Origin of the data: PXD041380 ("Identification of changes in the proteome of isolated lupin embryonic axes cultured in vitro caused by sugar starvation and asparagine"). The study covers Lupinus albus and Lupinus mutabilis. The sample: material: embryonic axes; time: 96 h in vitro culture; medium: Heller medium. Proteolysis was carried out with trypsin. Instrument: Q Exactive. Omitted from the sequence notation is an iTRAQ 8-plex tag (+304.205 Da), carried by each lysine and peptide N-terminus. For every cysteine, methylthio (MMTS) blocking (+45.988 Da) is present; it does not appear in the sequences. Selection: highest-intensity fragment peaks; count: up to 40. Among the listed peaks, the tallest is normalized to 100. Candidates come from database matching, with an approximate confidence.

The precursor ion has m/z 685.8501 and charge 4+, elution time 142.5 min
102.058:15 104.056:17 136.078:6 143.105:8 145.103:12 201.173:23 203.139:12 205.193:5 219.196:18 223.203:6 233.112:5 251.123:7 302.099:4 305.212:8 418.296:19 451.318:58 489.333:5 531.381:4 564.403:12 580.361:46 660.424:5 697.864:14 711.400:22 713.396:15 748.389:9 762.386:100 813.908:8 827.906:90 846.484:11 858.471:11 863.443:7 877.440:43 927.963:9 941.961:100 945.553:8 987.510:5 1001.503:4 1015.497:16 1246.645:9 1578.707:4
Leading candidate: LAEQAERYEEMVEFMEK (confidence 99%)
Elemental formula: C106[13C]14H190N28[15N]2O38S2
Intensity explained: 70%
Backbone bonds with an ion: 10 of 16
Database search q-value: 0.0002
Residues the ladder does not order: E3-E9
Peak annotations:
b(13)²⁺ 941.96
b(10)²⁺ 762.39
b(11)²⁺ 827.91
y(1) 451.32
y(2) 580.36
b(12)²⁺ 877.44
y(3) 711.40
b(1) 418.30
b(14)²⁺ 1015.50
b(9)²⁺ 697.86
y(4) 858.47
intact tag 305.21
imm Y 136.08
y(5) 987.51
b(2) 489.33